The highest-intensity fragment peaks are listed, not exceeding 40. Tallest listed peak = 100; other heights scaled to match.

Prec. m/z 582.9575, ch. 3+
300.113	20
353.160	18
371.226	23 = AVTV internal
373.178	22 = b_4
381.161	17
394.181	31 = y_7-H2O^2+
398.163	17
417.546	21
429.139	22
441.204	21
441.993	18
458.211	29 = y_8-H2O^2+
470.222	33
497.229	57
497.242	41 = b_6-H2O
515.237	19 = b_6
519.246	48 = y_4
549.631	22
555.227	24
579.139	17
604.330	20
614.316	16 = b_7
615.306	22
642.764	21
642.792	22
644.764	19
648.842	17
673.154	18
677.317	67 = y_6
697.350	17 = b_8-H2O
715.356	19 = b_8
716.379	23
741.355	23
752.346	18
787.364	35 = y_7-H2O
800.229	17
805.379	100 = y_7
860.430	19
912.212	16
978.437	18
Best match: VGSEAAVTVQQSAESQR
Certainty: 90%
Elemental formula: C70H119N23O29; Error: -2.1 ppm; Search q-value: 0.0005; Observed mass: 1745.851 Da; Residues whose order the peaks leave open: V1-E4, V9-Q10, S12-A13, E14-R17

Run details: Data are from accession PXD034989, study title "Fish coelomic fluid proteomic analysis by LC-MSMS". Proteolysis was carried out with trypsin. Recorded on timsTOF Pro.